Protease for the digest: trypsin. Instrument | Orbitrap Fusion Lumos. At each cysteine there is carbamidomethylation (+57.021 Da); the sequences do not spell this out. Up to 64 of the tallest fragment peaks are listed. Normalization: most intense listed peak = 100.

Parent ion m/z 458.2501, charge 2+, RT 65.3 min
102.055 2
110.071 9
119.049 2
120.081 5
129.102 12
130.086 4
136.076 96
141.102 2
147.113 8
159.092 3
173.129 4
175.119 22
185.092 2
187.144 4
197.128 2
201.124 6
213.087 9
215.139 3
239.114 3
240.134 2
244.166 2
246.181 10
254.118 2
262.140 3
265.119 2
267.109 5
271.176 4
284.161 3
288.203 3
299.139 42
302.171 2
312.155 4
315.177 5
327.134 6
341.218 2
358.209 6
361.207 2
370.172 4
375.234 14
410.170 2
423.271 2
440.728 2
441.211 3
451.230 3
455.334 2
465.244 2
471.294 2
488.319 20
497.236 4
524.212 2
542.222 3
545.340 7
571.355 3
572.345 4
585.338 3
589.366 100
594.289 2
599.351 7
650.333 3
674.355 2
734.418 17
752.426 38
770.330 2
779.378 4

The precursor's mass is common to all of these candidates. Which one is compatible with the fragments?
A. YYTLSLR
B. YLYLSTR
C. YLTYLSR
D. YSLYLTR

Choose A, YYTLSLR. b and y ions matched: 7 for A, 2 for B, 3 for C and 2 for D.

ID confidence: 99%
Matched peaks:
589.37 y5
136.08 Y immonium
299.14 a2
752.43 y6
175.12 y1
488.32 y4
734.42 y6-H2O
375.23 y3
358.21 y3-NH3
327.13 b2
201.12 int LS
271.18 y2-NH3
572.35 y5-NH3
173.13 int LS-CO
187.14 int TL-CO
215.14 int TL
284.16 int TLS-H2O
571.36 y5-H2O
288.20 y2
197.13 int TL-H2O
302.17 int TLS
471.29 y4-NH3
410.17 b3-H2O
265.12 int YT
Probable co-eluting peptide: HETSSLDK [z=2] - y1 147.11, y2 262.14, b2 267.11, b5 542.22, y6 650.33, b7 770.33, y7 779.38